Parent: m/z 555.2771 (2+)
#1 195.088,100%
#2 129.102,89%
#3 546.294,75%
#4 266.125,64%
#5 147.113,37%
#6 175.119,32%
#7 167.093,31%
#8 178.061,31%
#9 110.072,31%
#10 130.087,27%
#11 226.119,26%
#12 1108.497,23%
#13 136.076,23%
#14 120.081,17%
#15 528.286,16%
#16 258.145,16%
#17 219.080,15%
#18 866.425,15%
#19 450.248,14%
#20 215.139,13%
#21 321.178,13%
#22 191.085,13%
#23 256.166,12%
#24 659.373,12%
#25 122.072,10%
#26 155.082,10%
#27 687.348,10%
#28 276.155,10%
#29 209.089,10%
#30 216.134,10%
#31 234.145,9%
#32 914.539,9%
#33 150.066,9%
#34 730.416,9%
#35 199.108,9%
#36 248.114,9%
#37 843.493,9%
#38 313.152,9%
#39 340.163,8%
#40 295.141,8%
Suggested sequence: DKNDTFLEK
Confidence: probable
PTMs: none | Calculated monoisotopic mass: 1108.5401 Da | Mass error: -0.4 ppm | Share of listed intensity explained: 28% | Backbone bonds with an ion: 3 of 8
Explained peaks: immonium F (120.081); y1-H2O (129.102); y1-NH3 (130.087); y1 (147.113); a2 (216.134); b2-H2O (226.119); y2-H2O (258.145); y2 (276.155); b3-H2O (340.163); y7 (866.425)

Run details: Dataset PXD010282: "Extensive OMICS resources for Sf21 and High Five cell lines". Species in the dataset: Spodoptera frugiperda and Trichoplusia ni. Sample details: strain: Sf21; material: cells; extract: tryptic peptides, high pH reversed-phase prefractionated; method: MaxQuant Andromeda peak list, HCD FTMS. The protein sample was treated with trypsin for digestion. Note that fragments of known charge are reported as if singly charged.